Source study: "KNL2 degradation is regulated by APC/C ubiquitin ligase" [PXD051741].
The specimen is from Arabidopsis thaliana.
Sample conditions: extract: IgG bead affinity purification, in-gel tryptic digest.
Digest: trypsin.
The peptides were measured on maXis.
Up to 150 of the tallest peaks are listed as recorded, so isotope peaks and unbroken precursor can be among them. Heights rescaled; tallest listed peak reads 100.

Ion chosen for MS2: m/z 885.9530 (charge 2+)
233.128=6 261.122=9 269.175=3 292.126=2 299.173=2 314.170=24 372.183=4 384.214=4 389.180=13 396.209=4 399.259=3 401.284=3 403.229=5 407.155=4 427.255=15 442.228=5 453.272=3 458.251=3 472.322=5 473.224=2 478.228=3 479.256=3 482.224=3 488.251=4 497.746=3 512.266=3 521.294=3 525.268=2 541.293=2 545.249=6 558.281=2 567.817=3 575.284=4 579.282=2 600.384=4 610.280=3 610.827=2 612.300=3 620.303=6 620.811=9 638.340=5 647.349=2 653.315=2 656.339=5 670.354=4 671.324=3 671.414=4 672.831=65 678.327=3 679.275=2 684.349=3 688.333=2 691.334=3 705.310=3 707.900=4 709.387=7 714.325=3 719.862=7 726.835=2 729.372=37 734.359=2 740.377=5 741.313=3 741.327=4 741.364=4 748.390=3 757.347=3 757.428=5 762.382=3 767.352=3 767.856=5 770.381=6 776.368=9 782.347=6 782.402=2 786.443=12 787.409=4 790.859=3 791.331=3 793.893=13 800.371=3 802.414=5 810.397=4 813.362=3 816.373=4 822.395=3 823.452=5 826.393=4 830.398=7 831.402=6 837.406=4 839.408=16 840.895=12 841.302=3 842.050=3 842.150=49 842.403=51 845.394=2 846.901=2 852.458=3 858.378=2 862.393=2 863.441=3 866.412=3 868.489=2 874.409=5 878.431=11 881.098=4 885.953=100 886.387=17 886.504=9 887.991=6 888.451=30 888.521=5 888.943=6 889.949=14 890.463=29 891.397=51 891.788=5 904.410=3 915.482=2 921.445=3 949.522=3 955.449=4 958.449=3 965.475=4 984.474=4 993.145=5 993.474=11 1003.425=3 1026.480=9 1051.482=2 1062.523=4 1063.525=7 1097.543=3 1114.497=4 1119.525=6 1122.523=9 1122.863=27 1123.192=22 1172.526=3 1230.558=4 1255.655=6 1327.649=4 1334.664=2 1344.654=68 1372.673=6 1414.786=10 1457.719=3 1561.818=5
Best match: AIELPNAM[+15.9949]EN[+0.9840]AGAALIR
Match confidence: 0.99
Mods: oxidation on M8 and deamidation on N10
Calculated mass: 1769.8982 Da
Intensity explained: 32%
Measured neutral mass: 1769.891 Da
Fragment ions:
m/z 314.17: b3+
m/z 399.26: a4+
m/z 401.28: y3+
m/z 427.26: b4+
m/z 453.27: internal-IELP
m/z 458.25: y9++
m/z 472.32: y4+
m/z 558.28: y11-H2O++
m/z 600.38: y6+
m/z 638.34: b6+
m/z 671.41: y7+
m/z 672.83: y13++
m/z 709.39: b7+
m/z 729.37: y14++
m/z 786.44: y8+
m/z 793.89: y15++
m/z 885.95: precursor++
m/z 915.48: y9+
m/z 1062.52: y10+
m/z 1230.56: y12-NH3+
m/z 1344.65: y13+
m/z 1457.72: y14+